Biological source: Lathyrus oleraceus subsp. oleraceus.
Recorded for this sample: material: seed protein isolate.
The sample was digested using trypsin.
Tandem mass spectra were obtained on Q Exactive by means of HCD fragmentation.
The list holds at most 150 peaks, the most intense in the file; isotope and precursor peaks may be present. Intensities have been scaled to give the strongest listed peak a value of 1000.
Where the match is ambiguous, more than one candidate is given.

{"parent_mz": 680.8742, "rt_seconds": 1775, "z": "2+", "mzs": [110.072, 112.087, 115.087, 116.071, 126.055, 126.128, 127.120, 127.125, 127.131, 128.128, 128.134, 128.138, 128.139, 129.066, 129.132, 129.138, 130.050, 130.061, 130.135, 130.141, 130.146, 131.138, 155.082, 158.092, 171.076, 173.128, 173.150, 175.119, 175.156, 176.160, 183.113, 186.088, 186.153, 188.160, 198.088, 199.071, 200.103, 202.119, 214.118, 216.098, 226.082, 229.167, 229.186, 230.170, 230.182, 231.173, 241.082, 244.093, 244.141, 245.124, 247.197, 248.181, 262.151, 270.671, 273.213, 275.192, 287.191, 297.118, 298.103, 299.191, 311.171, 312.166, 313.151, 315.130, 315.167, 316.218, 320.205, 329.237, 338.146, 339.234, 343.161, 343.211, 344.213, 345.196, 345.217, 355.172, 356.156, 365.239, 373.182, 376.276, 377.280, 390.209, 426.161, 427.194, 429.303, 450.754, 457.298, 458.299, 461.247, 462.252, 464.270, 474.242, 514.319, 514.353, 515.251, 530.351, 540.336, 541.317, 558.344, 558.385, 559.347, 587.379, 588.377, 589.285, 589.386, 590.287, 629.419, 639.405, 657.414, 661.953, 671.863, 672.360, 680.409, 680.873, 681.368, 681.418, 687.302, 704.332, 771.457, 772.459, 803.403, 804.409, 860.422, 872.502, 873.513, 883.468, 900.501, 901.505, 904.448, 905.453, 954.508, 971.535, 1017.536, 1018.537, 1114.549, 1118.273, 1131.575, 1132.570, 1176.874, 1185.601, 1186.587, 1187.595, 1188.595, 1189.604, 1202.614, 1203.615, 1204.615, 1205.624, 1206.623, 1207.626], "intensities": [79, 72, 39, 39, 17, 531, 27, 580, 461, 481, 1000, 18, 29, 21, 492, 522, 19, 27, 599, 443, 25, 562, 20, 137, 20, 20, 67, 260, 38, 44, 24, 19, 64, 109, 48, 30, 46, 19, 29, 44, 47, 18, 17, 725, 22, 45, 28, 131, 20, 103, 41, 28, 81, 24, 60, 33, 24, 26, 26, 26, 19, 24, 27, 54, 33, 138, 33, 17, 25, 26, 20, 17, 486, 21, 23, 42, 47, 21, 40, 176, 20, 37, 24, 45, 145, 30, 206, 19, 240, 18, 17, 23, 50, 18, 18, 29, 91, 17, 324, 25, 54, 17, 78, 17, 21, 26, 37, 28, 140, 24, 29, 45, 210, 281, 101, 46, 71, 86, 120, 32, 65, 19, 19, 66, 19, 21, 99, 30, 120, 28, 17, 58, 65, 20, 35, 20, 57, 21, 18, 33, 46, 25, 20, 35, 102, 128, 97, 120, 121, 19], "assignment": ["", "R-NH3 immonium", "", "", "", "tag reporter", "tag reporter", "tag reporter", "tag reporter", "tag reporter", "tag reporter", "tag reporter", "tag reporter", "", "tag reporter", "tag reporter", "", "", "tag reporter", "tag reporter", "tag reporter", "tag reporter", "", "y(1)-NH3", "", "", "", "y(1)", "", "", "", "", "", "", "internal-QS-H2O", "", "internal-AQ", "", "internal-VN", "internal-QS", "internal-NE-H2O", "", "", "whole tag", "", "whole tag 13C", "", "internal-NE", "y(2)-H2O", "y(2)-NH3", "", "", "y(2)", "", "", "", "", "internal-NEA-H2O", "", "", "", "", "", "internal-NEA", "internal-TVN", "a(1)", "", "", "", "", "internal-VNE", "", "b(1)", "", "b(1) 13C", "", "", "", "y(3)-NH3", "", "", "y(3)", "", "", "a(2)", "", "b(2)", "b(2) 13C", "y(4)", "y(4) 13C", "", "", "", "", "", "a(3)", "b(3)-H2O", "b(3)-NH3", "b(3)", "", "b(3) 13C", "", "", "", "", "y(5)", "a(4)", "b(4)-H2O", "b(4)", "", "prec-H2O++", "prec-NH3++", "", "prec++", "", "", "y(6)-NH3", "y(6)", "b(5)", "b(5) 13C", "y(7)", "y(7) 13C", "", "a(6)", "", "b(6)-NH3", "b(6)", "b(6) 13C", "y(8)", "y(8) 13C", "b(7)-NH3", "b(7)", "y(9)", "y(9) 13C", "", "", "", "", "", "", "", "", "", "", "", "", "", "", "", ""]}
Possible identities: {"(tmt)-NITVNEAQSR": 0.99}
Modified residues: a TMT 6/10/11-plex tag on the N-terminus
Formula: C53[13C]4H98N17[15N]O20
Monoisotopic mass: 1359.7309 Da
Precursor error: +2.1 ppm
Explained intensity: 77%
Bonds covered: 9 of 9
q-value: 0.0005
Order not fixed by the main ion series: none